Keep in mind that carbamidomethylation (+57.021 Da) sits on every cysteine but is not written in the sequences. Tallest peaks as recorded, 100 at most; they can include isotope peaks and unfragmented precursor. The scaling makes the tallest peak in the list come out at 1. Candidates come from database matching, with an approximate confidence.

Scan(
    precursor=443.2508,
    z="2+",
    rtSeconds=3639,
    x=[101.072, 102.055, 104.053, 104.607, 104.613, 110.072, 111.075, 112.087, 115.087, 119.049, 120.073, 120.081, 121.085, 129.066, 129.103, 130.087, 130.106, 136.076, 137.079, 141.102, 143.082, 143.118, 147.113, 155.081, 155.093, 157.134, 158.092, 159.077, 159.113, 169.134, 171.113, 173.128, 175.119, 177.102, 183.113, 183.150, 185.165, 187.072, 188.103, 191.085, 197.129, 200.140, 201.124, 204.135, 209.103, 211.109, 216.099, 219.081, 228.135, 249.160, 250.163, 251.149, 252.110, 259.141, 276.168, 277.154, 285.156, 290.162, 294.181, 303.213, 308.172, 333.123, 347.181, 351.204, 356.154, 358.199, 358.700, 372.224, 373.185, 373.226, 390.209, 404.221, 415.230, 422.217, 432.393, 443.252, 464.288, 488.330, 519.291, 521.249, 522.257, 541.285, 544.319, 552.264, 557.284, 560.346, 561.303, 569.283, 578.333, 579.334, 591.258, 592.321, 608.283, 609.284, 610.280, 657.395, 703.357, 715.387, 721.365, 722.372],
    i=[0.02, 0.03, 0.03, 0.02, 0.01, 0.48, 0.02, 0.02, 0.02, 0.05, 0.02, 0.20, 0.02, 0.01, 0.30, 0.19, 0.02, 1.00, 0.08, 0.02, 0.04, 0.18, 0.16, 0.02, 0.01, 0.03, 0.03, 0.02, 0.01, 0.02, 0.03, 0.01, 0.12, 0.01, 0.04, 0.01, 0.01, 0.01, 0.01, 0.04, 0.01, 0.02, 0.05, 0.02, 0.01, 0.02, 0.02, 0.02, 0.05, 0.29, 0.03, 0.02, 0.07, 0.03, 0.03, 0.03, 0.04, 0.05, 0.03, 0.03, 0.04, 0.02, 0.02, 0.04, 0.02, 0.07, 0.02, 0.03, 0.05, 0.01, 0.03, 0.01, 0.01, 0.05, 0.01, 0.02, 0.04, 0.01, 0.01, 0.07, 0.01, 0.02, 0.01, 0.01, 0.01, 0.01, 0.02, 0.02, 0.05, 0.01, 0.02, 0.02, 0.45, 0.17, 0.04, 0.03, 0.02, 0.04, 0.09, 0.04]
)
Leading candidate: GLHNLGFK
Reliability: confident, 99%
Modified residues: none
Calculated monoisotopic mass: 884.4868 Da
Error: +0.2 ppm
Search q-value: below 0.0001
From protein: Carbamoyl phosphate synthase large chain (carB, A0ABR4R870)
Location: 964-971
Precursor neutral mass: 884.487 Da
Interpreted peaks: 147.11 y1, 294.18 y2, 351.20 y3, 464.29 y4, 578.33 y5, 715.39 y6, 358.20 y6++, 171.11 b2, 308.17 b3, 422.22 b4, 592.32 b6, 129.10 y1-H2O, 130.09 y1-NH3, 277.15 y2-NH3, 561.30 y5-NH3, 290.16 b3-H2O, 143.12 a2, 443.25 parent++, 285.16 int. NLG, 110.07 immonium H, 120.08 immonium F, 111.08 immonium H M+1, 121.09 immonium F M+1, 130.11 y1-H2O M+1, 358.70 y6++ M+1, 579.33 y5 M+1
Probable co-eluting peptide: YLSMNTR [z=2] - 175.12 y1, 276.17 y2, 390.21 y3, 521.25 y4, 608.28 y5, 721.37 y6

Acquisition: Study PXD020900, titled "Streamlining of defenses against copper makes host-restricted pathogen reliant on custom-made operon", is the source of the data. In terms of species, the sample is from Bordetella bronchiseptica. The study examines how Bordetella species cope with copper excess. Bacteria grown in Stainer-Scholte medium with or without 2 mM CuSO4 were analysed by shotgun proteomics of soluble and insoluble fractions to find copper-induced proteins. The sample: material: cells; medium: Stainer-Scholte medium. Protein digestion was performed with trypsin. The experiment used Q Exactive as its mass spectrometer.